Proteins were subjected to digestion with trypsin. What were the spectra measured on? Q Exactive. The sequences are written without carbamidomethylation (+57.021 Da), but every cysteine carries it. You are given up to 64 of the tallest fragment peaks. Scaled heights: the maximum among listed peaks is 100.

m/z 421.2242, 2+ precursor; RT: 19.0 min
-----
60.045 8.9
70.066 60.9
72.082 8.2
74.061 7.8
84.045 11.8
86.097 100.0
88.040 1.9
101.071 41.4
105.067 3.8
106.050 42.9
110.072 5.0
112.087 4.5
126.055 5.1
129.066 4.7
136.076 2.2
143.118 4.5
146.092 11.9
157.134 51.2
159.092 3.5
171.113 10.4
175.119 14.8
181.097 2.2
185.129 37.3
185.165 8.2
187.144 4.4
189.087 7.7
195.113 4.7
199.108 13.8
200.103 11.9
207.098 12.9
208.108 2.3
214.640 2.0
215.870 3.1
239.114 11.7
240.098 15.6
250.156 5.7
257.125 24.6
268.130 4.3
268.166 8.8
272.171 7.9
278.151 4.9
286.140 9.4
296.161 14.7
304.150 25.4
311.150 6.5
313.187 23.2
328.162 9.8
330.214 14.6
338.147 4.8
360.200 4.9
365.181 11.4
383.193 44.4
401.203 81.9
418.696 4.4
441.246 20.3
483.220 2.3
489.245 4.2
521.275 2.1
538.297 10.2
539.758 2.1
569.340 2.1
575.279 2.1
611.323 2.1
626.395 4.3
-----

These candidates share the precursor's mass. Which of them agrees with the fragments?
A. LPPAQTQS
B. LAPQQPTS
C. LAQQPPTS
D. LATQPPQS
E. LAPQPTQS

Answer: C

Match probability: 99%
Interpreted peaks: 60.045 (imm(S)) | 70.066 (imm(P)) | 74.061 (imm(T)) | 84.045 (imm(Q-NH3)) | 86.097 (imm(L/I)) | 88.040 (y1-H2O) | 101.071 (imm(Q)) | 106.050 (y1) | 157.134 (a2) | 171.113 (PT-CO internal) | 181.097 (PT-H2O internal) | 185.129 (b2) | 189.087 (y2-H2O) | 195.113 (PP internal) | 199.108 (PT internal) | 200.103 (AQ internal) | 207.098 (y2) | 257.125 (QQ internal) | 286.140 (y3-H2O) | 296.161 (b3-NH3) | 304.150 (y3) | 313.187 (b3) | 328.162 (AQQ internal) | 383.193 (y4-H2O) | 401.203 (y4) | 441.246 (b4) | 521.275 (b5-NH3) | 538.297 (b5)